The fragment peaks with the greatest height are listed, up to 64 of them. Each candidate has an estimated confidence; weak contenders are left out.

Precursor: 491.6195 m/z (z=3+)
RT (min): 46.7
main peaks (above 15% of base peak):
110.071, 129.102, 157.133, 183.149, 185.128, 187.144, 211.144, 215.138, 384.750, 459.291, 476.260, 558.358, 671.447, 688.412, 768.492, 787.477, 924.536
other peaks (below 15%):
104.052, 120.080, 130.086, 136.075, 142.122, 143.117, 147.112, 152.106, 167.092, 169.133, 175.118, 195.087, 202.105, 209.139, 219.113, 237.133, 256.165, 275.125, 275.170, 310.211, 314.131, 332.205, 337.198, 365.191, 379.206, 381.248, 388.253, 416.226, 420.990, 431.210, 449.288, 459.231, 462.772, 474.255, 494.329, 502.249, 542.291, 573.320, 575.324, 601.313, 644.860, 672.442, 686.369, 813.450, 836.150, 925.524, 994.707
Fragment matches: 175.118 (y(1)); 379.206 (y(3)); 476.260 (y(4)); 575.324 (y(5)); 688.412 (y(6)); 787.477 (y(7)); 924.536 (y(8)); 462.772 (y(8)++); 644.860 (y(12)++); 185.128 (b(2)); 256.165 (b(3)); 686.369 (b(7)); 459.231 (y(4)-NH3); 157.133 (a(2)); 167.092 (internal GH-CO); 195.087 (internal GH); 209.139 (internal HV-CO); 237.133 (internal HV); 275.125 (internal HH); 310.211 (internal LVP); 365.191 (internal AVGH); 431.210 (internal VGHH); 449.288 (internal HVLV); 110.071 (H immonium); 120.080 (F immonium)
Top hit: AIAVGHHVLVPFGR (secure, 99%)
PTMs: none; Error: -3.1 ppm; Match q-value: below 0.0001; Source protein: Probable replication restart protein PriA (priA, A0A0K2G6Q3); Residues the ladder does not order: A1-I2, V4-H6, F12-G13
Probably mixed in: LTPLVALQK [z=2] - 147.112 (y(1)); 215.138 (b(2)); 275.170 (y(2)); 388.253 (y(3)); 459.291 (y(4)); 558.358 (y(5)); 768.492 (y(7))

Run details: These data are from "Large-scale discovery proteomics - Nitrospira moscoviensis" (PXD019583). Species: Nitrospira moscoviensis. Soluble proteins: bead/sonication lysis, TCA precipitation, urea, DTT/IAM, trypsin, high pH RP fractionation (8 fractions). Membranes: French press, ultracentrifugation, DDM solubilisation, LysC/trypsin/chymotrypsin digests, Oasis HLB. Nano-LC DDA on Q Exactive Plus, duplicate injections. Recorded for this sample: run type: fraction series; strain: M-1; genome: NZ_CP011801.1; material: cells; medium: NOB mineral salts medium with nitrite; setting: membrane bioreactor, steady state; extract: soluble protein fraction, high pH reversed-phase fractionated; fraction: high pH fraction 8. Digestion protease: trypsin.